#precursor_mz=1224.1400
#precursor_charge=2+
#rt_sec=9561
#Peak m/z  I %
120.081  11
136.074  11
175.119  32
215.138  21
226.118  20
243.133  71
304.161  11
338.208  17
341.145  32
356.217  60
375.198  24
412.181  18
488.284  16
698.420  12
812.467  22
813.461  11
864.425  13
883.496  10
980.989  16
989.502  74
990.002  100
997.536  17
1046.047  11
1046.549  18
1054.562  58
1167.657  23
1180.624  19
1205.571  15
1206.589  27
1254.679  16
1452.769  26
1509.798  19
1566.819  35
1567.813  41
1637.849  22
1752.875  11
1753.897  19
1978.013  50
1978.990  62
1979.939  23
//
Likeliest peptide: ELLLPQDAGGPTSLGGGAGGPLLAER via the M+1 peak (confidence 70%); alternatively ELLLPQ(+0.98)DAGGPTSLGGGAGGPLLAER (confidence 20%)
Either deamidation, or the instrument picked a heavier isotope.
From protein: Zinc finger and BTB domain-containing protein 10 (ZBTB10, Q96DT7) | Residues: 93-118 | Organism: Homo sapiens | Measured neutral mass: 2446.265 Da (M+1 peak)
Peaks accounted for (best match): 990.00 (y22^2 13C), 989.50 (y22^2), 243.13 (b2), 356.22 (b3), 1054.56 (y12), 1978.01 (y22), 1567.81 (y18 13C), 1566.82 (y18), 341.15 (internal PQD), 175.12 (y1), 1452.77 (y16), 375.20 (y3), 1167.66 (y13), 812.47 (y8), 1637.85 (y19), 215.14 (a2), 226.12 (internal PQ), 1509.80 (y17), 1046.55 (y23^2 13C), 412.18 (internal PQDA), 997.54 (y11), 338.21 (b3-H2O), 980.99 (y22-NH3^2), 488.28 (y4), 1254.68 (y14), 698.42 (y6), 1046.05 (y23^2), 1752.88 (y20), 304.16 (y2), 883.50 (y9)

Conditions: The origin of the sample is Homo sapiens. Sample details: run type: fraction series; strain: HEK293; material: cells; dose: 250 µg peptide; fraction: 02. Proteolytic enzyme: trypsin. Precursors were fragmented using HCD.